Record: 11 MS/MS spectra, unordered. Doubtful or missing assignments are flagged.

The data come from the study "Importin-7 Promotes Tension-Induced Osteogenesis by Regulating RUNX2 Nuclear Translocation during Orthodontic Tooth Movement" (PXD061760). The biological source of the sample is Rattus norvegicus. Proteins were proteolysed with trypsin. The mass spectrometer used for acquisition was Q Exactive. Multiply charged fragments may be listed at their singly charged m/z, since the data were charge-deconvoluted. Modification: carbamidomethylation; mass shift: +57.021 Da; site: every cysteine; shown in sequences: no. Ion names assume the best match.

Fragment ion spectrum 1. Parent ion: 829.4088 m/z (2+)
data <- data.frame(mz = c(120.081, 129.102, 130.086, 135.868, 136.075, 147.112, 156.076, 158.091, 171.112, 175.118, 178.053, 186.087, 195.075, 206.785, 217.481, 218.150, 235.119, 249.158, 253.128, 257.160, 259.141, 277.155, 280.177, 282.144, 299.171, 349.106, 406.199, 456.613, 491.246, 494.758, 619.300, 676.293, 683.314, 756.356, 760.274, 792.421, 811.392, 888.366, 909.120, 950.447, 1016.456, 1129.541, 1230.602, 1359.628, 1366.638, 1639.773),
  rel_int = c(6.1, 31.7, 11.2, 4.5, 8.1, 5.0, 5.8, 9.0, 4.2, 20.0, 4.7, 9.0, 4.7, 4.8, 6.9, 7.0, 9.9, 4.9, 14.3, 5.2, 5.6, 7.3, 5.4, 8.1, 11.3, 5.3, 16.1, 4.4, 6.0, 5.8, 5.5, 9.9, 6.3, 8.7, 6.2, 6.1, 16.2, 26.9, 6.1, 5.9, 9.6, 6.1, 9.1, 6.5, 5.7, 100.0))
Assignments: y(1) 147.112 | y(5) 676.293 | y(7) 888.366 | y(8) 1016.456 | y(9) 1129.541 | y(10) 1230.602 | y(11) 1359.628 | b(2) 186.087 | b(3) 299.171 | b(13)²⁺ 756.356 | y(1)-H2O 129.102 | y(1)-NH3 130.086 | y(2)-H2O 257.160 | b(3)-NH3 282.144 | b(12)-NH3 1366.638 | b(12)-H2O²⁺ 683.314 | a(2) 158.091 | immonium Y 136.075
Proposed peptides:
#1 QGLETLKPDYSEQK and a sodium ion in place of a proton (+21.982 Da), position not fixed by the fragments (confidence 90%)

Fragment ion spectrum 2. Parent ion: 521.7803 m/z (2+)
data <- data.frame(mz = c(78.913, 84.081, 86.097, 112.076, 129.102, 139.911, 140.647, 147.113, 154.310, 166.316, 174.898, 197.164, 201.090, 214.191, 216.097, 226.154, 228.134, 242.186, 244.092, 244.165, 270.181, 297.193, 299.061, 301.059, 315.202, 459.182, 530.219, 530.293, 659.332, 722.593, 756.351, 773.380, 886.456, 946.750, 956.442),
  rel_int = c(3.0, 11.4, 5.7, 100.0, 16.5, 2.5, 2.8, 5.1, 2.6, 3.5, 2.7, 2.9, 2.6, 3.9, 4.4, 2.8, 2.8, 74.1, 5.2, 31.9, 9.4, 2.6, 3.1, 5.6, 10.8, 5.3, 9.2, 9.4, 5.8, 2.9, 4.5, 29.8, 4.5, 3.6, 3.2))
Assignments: nothing assigned
Proposed peptides: not identified

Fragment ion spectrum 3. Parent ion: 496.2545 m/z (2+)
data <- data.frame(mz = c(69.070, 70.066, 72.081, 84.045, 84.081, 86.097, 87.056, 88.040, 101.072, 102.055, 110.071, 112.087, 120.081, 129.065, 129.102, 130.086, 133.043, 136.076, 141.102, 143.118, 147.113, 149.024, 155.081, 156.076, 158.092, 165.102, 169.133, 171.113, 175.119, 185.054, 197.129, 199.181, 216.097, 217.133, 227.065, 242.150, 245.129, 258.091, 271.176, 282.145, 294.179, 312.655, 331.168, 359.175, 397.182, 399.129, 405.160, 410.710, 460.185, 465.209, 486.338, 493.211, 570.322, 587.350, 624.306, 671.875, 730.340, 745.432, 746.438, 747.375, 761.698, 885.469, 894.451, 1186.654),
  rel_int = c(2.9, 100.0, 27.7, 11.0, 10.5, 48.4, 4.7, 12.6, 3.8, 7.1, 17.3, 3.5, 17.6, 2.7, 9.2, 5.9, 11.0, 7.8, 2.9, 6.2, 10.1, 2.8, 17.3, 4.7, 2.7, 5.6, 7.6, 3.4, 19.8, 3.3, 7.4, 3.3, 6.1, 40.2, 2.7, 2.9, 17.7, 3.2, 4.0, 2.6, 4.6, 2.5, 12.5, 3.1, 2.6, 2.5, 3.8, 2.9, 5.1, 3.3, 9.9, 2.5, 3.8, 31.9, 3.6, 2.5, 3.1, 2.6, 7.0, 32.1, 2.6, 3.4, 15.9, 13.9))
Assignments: y(1) 175.119 | y(5) 587.350 | y(5)²⁺ 294.179 | y(6) 747.375 | y(7) 894.451 | b(2) 245.129 | b(3) 405.160 | y(1)-NH3 158.092 | y(2)-NH3 271.176 | y(5)-NH3 570.322 | a(2) 217.133 | internal-CP 258.091 | internal-CPTT 460.185 | immonium P 70.066 | immonium L/I 86.097 | immonium R-NH3 112.087 | immonium F 120.081 | immonium C(cam) 133.043
Proposed peptides:
#1 PFCPTTIR (confidence 95%)
Formula: C44H70N12O12S
Explained intensity: 56%
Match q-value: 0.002

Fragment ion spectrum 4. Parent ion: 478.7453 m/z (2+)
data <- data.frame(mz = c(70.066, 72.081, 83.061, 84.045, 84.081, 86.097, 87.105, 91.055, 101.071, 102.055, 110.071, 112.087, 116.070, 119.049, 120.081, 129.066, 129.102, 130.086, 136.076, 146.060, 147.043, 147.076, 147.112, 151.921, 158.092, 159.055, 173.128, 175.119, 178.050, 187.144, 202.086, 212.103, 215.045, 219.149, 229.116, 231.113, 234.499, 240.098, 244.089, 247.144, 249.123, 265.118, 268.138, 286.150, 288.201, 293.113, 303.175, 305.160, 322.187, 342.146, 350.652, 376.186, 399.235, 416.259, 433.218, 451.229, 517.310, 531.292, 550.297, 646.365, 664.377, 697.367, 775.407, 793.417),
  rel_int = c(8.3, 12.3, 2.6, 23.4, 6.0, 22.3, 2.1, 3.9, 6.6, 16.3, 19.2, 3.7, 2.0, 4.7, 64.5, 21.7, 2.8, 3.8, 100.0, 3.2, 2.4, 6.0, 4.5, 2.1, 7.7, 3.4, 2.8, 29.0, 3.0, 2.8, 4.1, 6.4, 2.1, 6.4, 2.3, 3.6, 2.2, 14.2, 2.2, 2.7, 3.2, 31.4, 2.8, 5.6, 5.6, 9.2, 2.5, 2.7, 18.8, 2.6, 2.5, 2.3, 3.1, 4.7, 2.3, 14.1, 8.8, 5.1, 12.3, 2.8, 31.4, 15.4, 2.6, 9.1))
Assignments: y(1) 175.119 | y(2) 303.175 | y(3) 416.259 | y(4) 517.310 | y(5) 664.377 | y(6) 793.417 | b(2) 293.113 | y(1)-NH3 158.092 | y(2)-NH3 286.150 | y(3)-NH3 399.235 | y(5)-H2O 646.365 | y(6)-H2O 775.407 | a(2) 265.118 | internal-FT-H2O 231.113 | internal-FT 249.123 | immonium E-H2O 84.045 | immonium L/I 86.097 | immonium Q 101.071 | immonium E 102.055 | immonium R-NH3 112.087 | immonium F 120.081 | immonium Y 136.076
Proposed peptides:
#1 YEFTLQR (confidence 99%)
Formula: C44H65N11O13
Explained intensity: 61%
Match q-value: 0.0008

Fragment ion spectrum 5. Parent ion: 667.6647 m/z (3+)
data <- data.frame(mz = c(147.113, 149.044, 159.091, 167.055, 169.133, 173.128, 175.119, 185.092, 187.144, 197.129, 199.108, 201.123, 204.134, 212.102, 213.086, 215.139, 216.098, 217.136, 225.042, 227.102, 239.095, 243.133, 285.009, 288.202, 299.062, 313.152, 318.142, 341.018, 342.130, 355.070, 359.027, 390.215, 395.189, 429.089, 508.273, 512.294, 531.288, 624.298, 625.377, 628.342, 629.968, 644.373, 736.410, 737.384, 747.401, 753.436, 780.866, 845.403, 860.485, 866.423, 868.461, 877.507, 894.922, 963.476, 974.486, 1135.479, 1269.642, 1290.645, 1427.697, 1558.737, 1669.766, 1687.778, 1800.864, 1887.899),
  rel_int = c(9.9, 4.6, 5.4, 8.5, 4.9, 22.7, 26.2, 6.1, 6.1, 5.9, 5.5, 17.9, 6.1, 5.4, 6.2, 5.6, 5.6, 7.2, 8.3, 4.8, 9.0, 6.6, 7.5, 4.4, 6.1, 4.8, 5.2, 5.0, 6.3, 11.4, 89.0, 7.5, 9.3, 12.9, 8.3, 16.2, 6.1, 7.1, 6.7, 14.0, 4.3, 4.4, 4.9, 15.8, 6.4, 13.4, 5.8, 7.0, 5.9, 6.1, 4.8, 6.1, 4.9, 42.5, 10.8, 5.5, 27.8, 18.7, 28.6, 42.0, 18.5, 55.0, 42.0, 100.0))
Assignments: y(1) 175.119 | y(2) 288.202 | y(4) 512.294 | y(5) 625.377 | y(6) 753.436 | y(7) 868.461 | y(11) 1290.645 | y(12) 1427.697 | y(13) 1558.737 | y(14) 1687.778 | y(15) 1800.864 | y(16) 1887.899 | y(16)³⁺ 629.968 | b(2) 201.123 | y(6)-NH3 736.410 | y(14)-H2O 1669.766 | a(2) 173.128 | internal-TL-CO 187.144 | internal-TL-H2O 197.129 | internal-TL 215.139 | internal-IE 243.133
Proposed peptides:
#1 ISIEMHGTLEDQLSHLR plus a sodium ion in place of a proton (+21.982 Da), site not determined (confidence 90%)

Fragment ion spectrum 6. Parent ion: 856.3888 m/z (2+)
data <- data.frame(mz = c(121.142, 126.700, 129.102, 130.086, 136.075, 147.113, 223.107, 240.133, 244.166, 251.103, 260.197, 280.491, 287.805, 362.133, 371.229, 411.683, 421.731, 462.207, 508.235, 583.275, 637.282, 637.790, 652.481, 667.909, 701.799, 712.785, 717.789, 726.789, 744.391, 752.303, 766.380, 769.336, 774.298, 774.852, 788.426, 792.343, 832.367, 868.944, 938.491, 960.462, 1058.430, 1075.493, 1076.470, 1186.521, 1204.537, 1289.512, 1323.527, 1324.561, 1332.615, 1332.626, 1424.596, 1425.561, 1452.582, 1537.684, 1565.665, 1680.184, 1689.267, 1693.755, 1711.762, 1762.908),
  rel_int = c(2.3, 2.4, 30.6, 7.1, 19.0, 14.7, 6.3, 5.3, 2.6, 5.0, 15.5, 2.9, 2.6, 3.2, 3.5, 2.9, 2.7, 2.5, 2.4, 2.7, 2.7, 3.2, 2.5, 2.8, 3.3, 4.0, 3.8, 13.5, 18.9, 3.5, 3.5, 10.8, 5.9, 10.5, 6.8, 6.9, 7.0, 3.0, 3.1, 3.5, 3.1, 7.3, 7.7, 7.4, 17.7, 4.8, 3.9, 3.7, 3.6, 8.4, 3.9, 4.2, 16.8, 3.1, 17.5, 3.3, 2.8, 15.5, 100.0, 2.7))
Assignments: y(1) 147.113 | y(2) 260.197 | y(6) 832.367 | y(7) 960.462 | y(8) 1075.493 | y(9) 1204.537 | y(10) 1332.626 | y(12)²⁺ 774.852 | b(2) 251.103 | b(4) 508.235 | b(5) 637.282 | b(6) 752.303 | b(10) 1323.527 | b(11) 1452.582 | b(11)²⁺ 726.789 | b(12) 1565.665 | y(1)-H2O 129.102 | y(1)-NH3 130.086 | y(3)-H2O 371.229 | y(9)-H2O 1186.521 | b(3)-H2O 362.133 | b(11)-H2O²⁺ 717.789 | a(2) 223.107 | prec 1711.762 | immonium Y 136.075
Proposed peptides:
#1 YSEKEDKYEEEIK + a sodium ion in place of a proton (+21.982 Da) (site open) (confidence 90%)

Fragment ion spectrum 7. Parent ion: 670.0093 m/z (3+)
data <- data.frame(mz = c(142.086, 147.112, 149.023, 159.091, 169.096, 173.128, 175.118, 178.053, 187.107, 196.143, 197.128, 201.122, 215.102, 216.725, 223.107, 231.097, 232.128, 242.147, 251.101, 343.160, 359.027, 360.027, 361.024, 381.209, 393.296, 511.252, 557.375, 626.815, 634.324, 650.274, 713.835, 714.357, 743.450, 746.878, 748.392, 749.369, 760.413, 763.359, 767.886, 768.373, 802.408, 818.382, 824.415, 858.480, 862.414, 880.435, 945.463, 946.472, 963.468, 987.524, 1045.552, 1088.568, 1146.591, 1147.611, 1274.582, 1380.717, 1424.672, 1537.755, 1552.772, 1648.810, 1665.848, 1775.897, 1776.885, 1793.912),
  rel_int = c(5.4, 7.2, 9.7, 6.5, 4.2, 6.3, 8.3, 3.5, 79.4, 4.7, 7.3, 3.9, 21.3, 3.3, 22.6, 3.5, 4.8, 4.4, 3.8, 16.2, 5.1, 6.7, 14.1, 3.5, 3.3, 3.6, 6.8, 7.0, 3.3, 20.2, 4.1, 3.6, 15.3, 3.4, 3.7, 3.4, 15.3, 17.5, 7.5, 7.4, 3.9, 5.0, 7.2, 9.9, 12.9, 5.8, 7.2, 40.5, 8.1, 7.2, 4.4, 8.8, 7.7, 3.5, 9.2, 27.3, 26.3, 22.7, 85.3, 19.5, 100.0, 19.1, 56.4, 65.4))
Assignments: y(1) 147.112 | y(6) 760.413 | y(8) 946.472 | y(9) 1045.552 | y(10) 1146.591 | y(14) 1552.772 | y(15) 1665.848 | y(16) 1793.912 | b(2) 215.102 | b(3) 343.160 | b(6) 650.274 | b(7) 763.359 | b(8) 862.414 | b(9) 963.468 | y(14)-H2O²⁺ 767.886 | y(14)-NH3²⁺ 768.373 | y(15)-NH3 1648.810 | y(15)-H2O²⁺ 824.415 | y(16)-H2O 1775.897 | y(16)-NH3 1776.885 | b(9)-H2O 945.463 | a(2) 187.107 | internal-VT-CO 173.128 | internal-VT 201.122 | internal-D(+21.98)I-CO 223.107 | internal-QI 242.147 | internal-D(+21.98)I 251.101
Proposed peptides:
#1 DVQIGDIVTVGECRPLSK with a sodium ion in place of a proton (+21.982 Da); the site is not settled (confidence 90%)

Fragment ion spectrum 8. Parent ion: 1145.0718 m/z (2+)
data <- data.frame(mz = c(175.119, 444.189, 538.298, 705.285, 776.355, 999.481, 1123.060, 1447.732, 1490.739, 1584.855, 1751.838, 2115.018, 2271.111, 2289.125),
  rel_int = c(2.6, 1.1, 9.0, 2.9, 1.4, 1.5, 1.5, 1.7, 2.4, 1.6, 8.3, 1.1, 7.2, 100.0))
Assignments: y(1) 175.119 | y(4) 538.298 | y(14) 1584.855 | b(6) 705.285 | b(16) 1751.838 | b(19) 2115.018 | prec 2289.125
Proposed peptides:
#1 GVSFYEVPPHLFAVADTVYR, carrying a sodium ion in place of a proton (+21.982 Da) at an undetermined site (confidence 40%)
#2 something unlisted (confidence 60%)

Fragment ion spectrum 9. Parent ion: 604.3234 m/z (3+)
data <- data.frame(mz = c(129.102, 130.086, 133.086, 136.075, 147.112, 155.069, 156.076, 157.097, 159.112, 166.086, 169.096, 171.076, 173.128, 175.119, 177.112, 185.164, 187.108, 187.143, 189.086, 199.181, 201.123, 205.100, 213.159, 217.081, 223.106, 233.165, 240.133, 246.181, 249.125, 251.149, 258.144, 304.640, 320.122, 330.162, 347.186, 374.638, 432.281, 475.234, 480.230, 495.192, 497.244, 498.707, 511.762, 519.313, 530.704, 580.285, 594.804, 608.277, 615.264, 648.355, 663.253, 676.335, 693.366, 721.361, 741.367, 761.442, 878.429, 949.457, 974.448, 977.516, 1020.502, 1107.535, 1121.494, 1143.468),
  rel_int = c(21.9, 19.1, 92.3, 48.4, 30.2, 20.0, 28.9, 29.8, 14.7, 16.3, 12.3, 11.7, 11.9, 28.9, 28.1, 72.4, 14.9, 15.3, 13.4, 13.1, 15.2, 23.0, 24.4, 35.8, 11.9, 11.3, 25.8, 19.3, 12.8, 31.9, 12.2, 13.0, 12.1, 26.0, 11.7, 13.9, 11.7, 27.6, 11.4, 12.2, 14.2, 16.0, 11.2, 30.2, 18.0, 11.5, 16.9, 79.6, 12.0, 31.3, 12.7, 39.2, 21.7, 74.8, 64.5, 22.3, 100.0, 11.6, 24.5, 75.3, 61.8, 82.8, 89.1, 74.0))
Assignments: y(1) 147.112 | y(2) 246.181 | y(3)²⁺ 173.128 | y(4) 432.281 | y(5) 519.313 | y(6) 648.355 | y(7) 761.442 | y(9) 977.516 | b(2) 251.149 | b(5) 608.277 | b(5)²⁺ 304.640 | b(6) 721.361 | y(1)-H2O 129.102 | y(1)-NH3 130.086 | a(5) 580.285 | a(6) 693.366 | internal-ISE 330.162 | internal-HN(+0.98)NQ 495.192
Proposed peptides:
#1 LHN(+0.98)NQLISELESSVVK (confidence 50%)
#2 LHNN(+0.98)QLISELESSVVK (confidence 40%)
#3 LHNNQ(+0.98)LISELESSVVK (confidence 10%)
Localization is not certain.

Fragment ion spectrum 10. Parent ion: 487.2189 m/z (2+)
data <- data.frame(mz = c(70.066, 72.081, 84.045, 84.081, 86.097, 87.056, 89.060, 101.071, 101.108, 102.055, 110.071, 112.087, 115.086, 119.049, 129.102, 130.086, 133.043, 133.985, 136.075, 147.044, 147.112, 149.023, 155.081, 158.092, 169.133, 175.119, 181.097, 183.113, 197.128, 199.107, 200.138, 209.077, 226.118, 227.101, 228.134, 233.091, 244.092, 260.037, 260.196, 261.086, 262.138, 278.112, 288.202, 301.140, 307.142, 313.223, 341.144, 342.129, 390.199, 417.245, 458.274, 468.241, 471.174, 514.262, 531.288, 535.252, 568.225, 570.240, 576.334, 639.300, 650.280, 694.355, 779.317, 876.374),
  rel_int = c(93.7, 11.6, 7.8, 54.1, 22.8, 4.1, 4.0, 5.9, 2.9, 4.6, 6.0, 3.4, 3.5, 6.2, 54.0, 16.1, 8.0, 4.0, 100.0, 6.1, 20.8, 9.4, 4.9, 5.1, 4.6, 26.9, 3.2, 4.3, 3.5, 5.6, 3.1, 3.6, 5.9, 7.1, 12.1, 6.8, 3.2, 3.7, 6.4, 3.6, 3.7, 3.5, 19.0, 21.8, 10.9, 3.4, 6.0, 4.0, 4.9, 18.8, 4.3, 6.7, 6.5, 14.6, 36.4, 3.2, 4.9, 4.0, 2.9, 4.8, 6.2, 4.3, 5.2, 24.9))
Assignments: y(1) 147.112 | y(2) 307.142 | y(4) 535.252 | y(5) 650.280 | y(6) 779.317 | y(7) 876.374 | b(5) 568.225 | y(1)-H2O 129.102 | y(1)-NH3 130.086 | internal-PED 342.129 | internal-PEDE 471.174 | internal-PEDEV 570.240 | immonium P 70.066 | immonium V 72.081 | immonium E-H2O 84.045 | immonium K-NH3 84.081 | immonium K 101.108 | immonium E 102.055 | immonium C(cam) 133.043
Proposed peptides:
#1 PPEDEVCK (confidence 95%)
Formula: C40H64N10O16S
Explained intensity: 44%
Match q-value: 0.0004

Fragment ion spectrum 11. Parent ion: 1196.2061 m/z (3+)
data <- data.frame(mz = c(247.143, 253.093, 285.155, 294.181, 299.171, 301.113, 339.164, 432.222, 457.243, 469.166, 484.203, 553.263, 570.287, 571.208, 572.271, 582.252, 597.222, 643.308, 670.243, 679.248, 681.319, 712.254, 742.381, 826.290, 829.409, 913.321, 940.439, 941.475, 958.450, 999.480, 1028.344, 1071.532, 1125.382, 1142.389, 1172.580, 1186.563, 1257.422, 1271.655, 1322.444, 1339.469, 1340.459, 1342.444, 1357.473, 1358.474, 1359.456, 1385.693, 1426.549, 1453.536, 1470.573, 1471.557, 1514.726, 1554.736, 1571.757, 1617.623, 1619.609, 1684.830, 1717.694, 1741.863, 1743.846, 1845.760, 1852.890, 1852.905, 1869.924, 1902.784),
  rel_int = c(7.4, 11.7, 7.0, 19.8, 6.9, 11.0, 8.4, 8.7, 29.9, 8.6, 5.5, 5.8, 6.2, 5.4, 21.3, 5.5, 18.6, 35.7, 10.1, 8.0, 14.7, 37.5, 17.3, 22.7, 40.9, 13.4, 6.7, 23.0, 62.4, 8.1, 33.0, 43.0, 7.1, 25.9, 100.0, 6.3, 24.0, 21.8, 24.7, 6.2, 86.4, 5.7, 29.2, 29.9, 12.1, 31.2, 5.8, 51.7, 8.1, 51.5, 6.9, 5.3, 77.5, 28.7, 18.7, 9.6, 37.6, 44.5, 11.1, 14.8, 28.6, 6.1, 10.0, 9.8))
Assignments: y(2) 294.181 | y(3) 457.243 | y(4) 572.271 | y(5) 643.308 | y(6) 742.381 | y(7) 829.409 | y(8) 958.450 | y(9) 1071.532 | y(10) 1172.580 | y(11) 1271.655 | y(12) 1385.693 | y(13) 1514.726 | y(14) 1571.757 | y(15) 1684.830 | y(16) 1741.863 | y(17) 1869.924 | b(2) 253.093 | b(4) 469.166 | b(5) 597.222 | b(6) 712.254 | b(7) 826.290 | b(8) 913.321 | b(9) 1028.344 | b(10) 1142.389 | b(11) 1257.422 | b(12) 1358.474 | b(13) 1471.557 | b(15) 1717.694 | b(16) 1845.760 | b(17) 1902.784 | y(8)-H2O 940.439 | y(14)-NH3 1554.736 | y(17)-NH3 1852.890 | b(10)-NH3 1125.382 | b(12)-H2O 1340.459 | b(13)-H2O 1453.536 | internal-FV 247.143 | internal-VQG 285.155 | internal-QGL 299.171 | internal-GEN 301.113 | internal-FVQG 432.222
Proposed peptides:
#1 HDSEQDNSDNN(+0.98)TIFVQGLGENVTIESVADYFK (confidence 90%)
#2 HDSEQDNSDN(+0.98)NTIFVQGLGENVTIESVADYFK (confidence 5%)
Localization is not certain.
Formula: C153H228N40O60
Explained intensity: 81%
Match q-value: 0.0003